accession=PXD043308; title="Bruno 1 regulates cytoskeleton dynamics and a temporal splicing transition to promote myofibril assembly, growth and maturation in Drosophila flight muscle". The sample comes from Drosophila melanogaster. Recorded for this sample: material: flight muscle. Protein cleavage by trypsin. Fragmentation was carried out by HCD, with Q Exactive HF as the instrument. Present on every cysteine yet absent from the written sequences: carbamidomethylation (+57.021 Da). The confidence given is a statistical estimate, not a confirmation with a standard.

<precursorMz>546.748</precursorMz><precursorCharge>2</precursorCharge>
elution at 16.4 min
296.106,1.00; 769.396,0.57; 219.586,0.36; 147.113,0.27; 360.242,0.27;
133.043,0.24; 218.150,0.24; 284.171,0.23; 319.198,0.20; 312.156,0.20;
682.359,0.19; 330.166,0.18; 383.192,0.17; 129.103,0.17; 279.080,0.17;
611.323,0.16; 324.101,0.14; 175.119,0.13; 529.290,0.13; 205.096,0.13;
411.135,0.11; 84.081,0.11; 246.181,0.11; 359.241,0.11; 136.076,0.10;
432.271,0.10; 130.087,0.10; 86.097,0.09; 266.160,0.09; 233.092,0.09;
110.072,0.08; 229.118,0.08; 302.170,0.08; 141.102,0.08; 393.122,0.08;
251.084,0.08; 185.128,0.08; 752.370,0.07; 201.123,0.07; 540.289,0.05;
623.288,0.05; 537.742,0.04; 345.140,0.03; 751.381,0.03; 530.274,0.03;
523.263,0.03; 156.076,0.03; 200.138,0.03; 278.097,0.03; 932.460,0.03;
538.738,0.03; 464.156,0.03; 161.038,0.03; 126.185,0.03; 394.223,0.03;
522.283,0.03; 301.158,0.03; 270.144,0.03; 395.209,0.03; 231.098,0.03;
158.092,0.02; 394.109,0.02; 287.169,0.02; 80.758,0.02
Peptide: CYSAAQQHK
Match confidence: very high, 99%
Formula: C45H69N15O15S
Intensity explained: 53%
Species: Drosophila melanogaster
Neutral mass: 1091.481 Da
Residues whose order the peaks leave open: none
Fragment ions: 147.11 -> y1, 284.17 -> y2, 540.29 -> y4, 611.32 -> y5, 682.36 -> y6, 769.40 -> y7, 932.46 -> y8, 324.10 -> b2, 411.14 -> b3, 129.10 -> y1-H2O, 130.09 -> y1-NH3, 266.16 -> y2-H2O, 394.22 -> y3-H2O, 395.21 -> y3-NH3, 522.28 -> y4-H2O, 523.26 -> y4-NH3, 751.38 -> y7-H2O, 752.37 -> y7-NH3, 393.12 -> b3-H2O, 464.16 -> b4-H2O, 133.04 -> a1, 296.11 -> a2, 537.74 -> precursor-H2O²⁺, 84.08 -> K-NH3 immonium, 110.07 -> H immonium, 136.08 -> Y immonium